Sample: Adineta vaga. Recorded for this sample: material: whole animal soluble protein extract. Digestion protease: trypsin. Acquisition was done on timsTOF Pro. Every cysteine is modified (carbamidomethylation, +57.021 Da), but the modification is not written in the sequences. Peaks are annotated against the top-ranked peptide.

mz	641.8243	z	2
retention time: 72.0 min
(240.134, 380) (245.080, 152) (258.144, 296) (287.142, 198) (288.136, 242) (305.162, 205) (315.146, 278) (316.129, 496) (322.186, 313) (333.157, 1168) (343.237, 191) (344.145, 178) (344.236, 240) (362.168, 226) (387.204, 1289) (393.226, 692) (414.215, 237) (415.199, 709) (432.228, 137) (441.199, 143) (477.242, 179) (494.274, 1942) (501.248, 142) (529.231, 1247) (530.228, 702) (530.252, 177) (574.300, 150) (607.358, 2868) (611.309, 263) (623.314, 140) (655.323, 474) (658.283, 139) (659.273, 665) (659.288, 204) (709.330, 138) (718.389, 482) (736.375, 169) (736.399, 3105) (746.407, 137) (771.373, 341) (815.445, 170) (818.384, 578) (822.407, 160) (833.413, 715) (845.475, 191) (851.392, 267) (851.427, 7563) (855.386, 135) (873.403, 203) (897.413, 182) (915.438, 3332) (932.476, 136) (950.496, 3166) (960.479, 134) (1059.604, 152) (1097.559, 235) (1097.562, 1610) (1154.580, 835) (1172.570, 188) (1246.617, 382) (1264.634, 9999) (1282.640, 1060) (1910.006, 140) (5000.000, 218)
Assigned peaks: {"y2 +FR": 322.186, "y3 +A": 393.226, "y4 +T": 494.274, "y5 +L": 607.358, "y6 +E": 736.399, "y7 +D": 851.427, "y8 +V": 950.496, "y9 +F": 1097.562, "y10 +G": 1154.580, "b3 +QGF": 333.157, "b4 +V": 432.228, "y4-NH3": 477.242, "y6-H2O": 718.389, "y7-H2O": 833.413, "y8-H2O": 932.476, "b3-H2O": 315.146, "b3-NH3": 316.129, "b4-H2O": 414.215, "b4-NH3": 415.199, "b5-NH3": 530.228, "b6-H2O": 658.283, "b6-NH3": 659.273, "b7-H2O": 771.373, "b8-NH3": 873.403, "a3": 305.162, "prec": 1282.640, "internal VDE": 344.145}
ID: QGFVDELTAFR
P(correct): 99%
Modifications: none | Theoretical neutral mass: 1281.6354 Da | Neutral mass: 1281.634 Da